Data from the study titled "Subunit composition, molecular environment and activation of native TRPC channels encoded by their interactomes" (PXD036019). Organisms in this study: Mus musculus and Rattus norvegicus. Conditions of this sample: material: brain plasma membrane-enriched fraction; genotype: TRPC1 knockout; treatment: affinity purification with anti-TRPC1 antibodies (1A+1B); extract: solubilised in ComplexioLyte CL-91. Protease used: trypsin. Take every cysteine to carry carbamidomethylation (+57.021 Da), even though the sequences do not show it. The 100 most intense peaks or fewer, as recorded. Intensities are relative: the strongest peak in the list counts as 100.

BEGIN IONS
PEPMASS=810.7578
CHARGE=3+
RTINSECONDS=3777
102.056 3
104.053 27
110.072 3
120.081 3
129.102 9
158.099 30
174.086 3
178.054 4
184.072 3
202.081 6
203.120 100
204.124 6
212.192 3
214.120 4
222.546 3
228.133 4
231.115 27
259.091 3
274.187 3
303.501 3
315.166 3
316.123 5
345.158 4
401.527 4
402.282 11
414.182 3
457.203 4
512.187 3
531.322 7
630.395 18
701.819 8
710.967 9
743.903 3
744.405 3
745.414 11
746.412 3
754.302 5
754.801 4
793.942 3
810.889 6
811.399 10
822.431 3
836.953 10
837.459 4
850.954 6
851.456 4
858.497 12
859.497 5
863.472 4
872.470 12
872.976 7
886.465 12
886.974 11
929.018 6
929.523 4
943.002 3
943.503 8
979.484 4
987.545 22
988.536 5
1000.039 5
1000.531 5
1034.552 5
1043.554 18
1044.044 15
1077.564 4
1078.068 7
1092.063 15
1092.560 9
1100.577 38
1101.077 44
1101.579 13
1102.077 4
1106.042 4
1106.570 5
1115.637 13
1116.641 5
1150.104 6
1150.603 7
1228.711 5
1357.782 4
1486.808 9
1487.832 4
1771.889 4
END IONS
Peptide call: MVNSNLAS[Formyl]VEELKEIDVEVRK 75%; alternatively MVNS[Formyl]NLASVEELKEIDVEVRK 5%
Too few site-determining ions to place the modification firmly.
Precursor neutral mass: 2429.252 Da
Assigned peaks, assuming the first: 102.056 is E immonium | 104.053 is M immonium | 129.102 is y1-H2O | 174.086 is NS-CO internal | 184.072 is NS-H2O internal | 202.081 is NS internal | 203.120 is a2 | 204.124 is a2 isotope | 214.120 is VN internal | 228.133 is NL internal | 231.115 is b2 | 259.091 is EE internal | 315.166 is SNL internal | 316.123 is NSN internal | 345.158 is b3 | 402.282 is y3 | 414.182 is b4-H2O | 531.322 is y4 | 630.395 is y5 | 743.903 is y12++ | 744.405 is y12++ isotope | 745.414 is y6 | 746.412 is y6 isotope | 850.954 is y14++ | 851.456 is y14++ isotope | 858.497 is y7 | 859.497 is y7 isotope | 886.465 is y15++ | 886.974 is y15++ isotope | 943.002 is y16++ | 987.545 is y8 | 988.536 is y8 isotope | 1000.039 is y17++ | 1000.531 is y17++ isotope | 1034.552 is y18-H2O++ | 1043.554 is y18++ | 1044.044 is y18++ isotope | 1092.063 is y19-NH3++ | 1092.560 is y19-NH3++ isotope | 1100.577 is y19++ | 1101.077 is y19++ isotope | 1101.579 is y19++ 2nd isotope | 1102.077 is y19++ 3rd isotope | 1115.637 is y9 | 1116.641 is y9 isotope | 1150.104 is y20++ | 1150.603 is y20++ isotope | 1228.711 is y10 | 1357.782 is y11 | 1486.808 is y12 | 1487.832 is y12 isotope